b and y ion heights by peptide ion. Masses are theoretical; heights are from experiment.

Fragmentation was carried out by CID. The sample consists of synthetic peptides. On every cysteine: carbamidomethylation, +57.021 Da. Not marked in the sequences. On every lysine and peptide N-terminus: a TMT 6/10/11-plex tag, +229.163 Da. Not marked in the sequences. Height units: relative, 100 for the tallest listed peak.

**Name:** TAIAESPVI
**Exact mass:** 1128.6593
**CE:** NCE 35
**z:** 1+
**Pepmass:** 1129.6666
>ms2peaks
402.255 (13) "b2"; 515.339 (28) "b3"
586.376 (24) "b4"; 715.419 (64) "b5"
802.451 (100) "b6"; 899.504 (5) "b7"
998.572 (46) "b8"

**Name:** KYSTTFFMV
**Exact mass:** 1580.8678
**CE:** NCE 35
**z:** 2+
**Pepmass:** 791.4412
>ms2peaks
469.789 (2) "b4^2"; 520.313 (13) "b5^2"
587.428 (3) "b1"; 593.847 (46) "b6^2"
667.381 (100) "b7^2"; 732.902 (58) "b8^2"
750.491 (1) "b2"; 837.523 (1) "b3"
938.571 (2) "b4"; 1039.619 (3) "b5"
1186.687 (3) "b6"; 1333.756 (3) "b7"

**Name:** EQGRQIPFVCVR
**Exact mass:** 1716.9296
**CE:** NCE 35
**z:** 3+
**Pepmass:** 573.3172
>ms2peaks
175.119 (9) "y1"; 217.613 (4) "y3^2"
274.187 (3) "y2"; 350.701 (51) "b4^2"
359.213 (19) "b1"; 389.207 (16) "y6^2"
414.730 (35) "b5^2"; 434.218 (5) "y3"
445.749 (2) "y7^2"; 471.272 (33) "b6^2"
487.271 (12) "b2"; 509.779 (6) "y8^2"
519.798 (10) "b7^2"; 533.286 (17) "y4"
544.293 (18) "b3"; 587.829 (5) "y9^2"
593.333 (48) "b8^2"; 616.340 (6) "y10^2"
642.867 (32) "b9^2"; 680.355 (66) "y5"
700.394 (7) "b4"; 722.882 (81) "b10^2"
772.416 (52) "b11^2"; 777.408 (100) "y6"
828.453 (2) "b5"; 890.492 (15) "y7"
941.537 (4) "b6"; 1018.550 (16) "y8"

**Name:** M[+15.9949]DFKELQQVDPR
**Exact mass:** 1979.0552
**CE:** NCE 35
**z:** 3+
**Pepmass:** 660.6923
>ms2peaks
272.172 (36) "y2"; 492.233 (1) "b2"
639.301 (16) "b3"; 744.922 (2) "y10^2"
854.953 (94) "b10^2"; 855.468 (100) "y7"